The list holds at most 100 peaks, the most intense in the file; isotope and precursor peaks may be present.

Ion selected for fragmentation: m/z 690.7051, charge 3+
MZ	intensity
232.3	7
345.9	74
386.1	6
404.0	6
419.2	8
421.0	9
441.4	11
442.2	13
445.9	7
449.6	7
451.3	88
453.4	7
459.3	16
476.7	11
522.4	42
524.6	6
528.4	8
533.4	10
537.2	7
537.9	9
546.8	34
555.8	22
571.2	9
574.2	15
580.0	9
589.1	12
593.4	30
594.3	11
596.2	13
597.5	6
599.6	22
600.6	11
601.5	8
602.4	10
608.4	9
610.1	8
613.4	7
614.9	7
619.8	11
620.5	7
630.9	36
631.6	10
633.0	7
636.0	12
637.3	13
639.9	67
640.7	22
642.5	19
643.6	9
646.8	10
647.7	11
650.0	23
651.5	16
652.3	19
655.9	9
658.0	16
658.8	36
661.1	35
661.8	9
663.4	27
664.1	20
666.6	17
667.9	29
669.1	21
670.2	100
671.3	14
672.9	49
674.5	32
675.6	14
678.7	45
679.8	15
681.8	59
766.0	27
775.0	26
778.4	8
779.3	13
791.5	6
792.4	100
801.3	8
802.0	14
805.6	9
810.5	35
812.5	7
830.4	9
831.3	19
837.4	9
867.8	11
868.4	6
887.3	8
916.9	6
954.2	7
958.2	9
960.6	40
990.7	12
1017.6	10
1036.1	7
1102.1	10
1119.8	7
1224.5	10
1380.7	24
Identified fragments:
y1 +K(+304.21): 451.3
y2 +A: 522.4
y3 +A: 593.4
y4 2+ +P: 345.9
y5 +M(+15.99): 837.4
y6 2+ +D: 476.7
y8 2+ +GT: 555.8
y10 2+ +PA: 639.9
b2 +(+304.21)-EV: 533.4
b3 +S: 620.5
b5 +TA: 792.4
b7 +PA: 960.6
b8 +G: 1017.6
b11 +TDM(+15.99): 1380.7
b13 2+ +PA: 775.0
b14 2+ +A: 810.5
y10-H2O 2+: 630.9
b3-H2O: 602.4
b10-H2O 2+: 608.4
b11-H2O 2+: 681.8
b13-H2O 2+: 766.0
y3 13C: 594.3
Call: (+304.21)-EVSTAPAGTDM(+15.99)PAAK(+304.21) [very strong]
Mods: a TMTpro tag on the N-terminus, oxidation on M11 and a TMTpro tag on K15
Calculated monoisotopic mass: 2069.0960 Da
Error: -1.2 ppm
Backbone bonds with an ion: 11 of 14
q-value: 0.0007
Species: Homo sapiens

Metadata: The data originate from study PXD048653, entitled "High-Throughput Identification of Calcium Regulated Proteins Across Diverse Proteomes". The sample was sourced from Homo sapiens. Experimental condition: strain: HEK293T; material: cell lysate, soluble fraction after heating; treatment: thermal gradient 42-62 °C (PISA); fraction: 2. Digestion enzyme: trypsin. Instrument = Orbitrap Eclipse; fragmentation = CID. Fragment tolerance: 0.5 m/z.